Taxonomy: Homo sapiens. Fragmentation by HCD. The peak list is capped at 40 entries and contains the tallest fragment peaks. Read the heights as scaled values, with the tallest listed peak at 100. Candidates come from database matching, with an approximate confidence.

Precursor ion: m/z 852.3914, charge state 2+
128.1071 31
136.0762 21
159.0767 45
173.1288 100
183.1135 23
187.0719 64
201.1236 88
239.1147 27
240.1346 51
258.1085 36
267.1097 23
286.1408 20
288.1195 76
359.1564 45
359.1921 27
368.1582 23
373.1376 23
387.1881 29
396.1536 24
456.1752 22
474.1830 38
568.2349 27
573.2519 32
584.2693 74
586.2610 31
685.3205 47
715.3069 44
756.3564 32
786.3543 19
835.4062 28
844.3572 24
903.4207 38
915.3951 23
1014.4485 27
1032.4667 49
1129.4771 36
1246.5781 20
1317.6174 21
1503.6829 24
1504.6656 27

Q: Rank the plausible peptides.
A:
1. VTGEADVEFATHEEAV [99%]

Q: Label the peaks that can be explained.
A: 584.2693 y5; 685.3205 y6; 756.3564 y7; 903.4207 y8; 1032.4667 y9; 1246.5781 y11; 1317.6174 y12; 1503.6829 y14; 201.1236 b2; 387.1881 b4; 573.2519 b6; 1014.4485 y9-18; 183.1135 b2-18; 240.1346 b3-18; 173.1288 a2; 359.1921 a4; 159.0767 int TG; 187.0719 int GE; 239.1147 int TH; 258.1085 int GEA; 267.1097 int HE; 286.1408 int ADV; 288.1195 int TGE; 359.1564 int TGEA; 368.1582 int THE; 373.1376 int GEAD; 396.1536 int HEE